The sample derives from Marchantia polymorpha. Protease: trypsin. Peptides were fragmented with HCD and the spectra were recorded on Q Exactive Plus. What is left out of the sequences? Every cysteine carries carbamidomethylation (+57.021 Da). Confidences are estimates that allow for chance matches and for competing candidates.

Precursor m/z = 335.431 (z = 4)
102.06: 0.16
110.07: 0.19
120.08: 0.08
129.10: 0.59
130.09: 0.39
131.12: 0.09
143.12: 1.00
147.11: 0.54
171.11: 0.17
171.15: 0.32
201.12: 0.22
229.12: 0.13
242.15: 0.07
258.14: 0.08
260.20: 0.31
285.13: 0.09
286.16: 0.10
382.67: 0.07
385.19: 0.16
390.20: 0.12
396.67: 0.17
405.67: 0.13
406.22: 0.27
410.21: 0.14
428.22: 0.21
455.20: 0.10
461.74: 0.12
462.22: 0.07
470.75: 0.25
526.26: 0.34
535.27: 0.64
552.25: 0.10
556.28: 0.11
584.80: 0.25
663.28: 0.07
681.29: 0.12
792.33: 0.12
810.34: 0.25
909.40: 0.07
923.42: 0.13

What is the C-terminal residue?
Residue: lysine (K).

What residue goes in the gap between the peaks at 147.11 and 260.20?
The match is leucine or isoleucine (L/I): gap 113.09, residue mass 113.08.

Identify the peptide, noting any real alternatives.
AVVEEHREELK (confidence 99%)

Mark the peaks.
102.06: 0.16 E immonium
110.07: 0.19 H immonium
120.08: 0.08 ?
129.10: 0.59 y1-H2O+
130.09: 0.39 y1-NH3+
131.12: 0.09 ?
143.12: 1.00 a2+
147.11: 0.54 y1+
171.11: 0.17 b2+
171.15: 0.32 ?
201.12: 0.22 internal VE-CO
229.12: 0.13 internal VE
242.15: 0.07 ?
258.14: 0.08 ?
260.20: 0.31 y2+
285.13: 0.09 ?
286.16: 0.10 ?
382.67: 0.07 ?
385.19: 0.16 ?
390.20: 0.12 y9+++
396.67: 0.17 ?
405.67: 0.13 ?
406.22: 0.27 y6++
410.21: 0.14 ?
428.22: 0.21 ?
455.20: 0.10 ?
461.74: 0.12 y7-H2O++
462.22: 0.07 ?
470.75: 0.25 y7++
526.26: 0.34 y8-H2O++
535.27: 0.64 y8++
552.25: 0.10 internal EEHR
556.28: 0.11 ?
584.80: 0.25 y9++
663.28: 0.07 ?
681.29: 0.12 ?
792.33: 0.12 ?
810.34: 0.25 ?
909.40: 0.07 ?
923.42: 0.13 ?

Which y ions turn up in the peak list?
y1, y2, y6, y7, y8 and y9.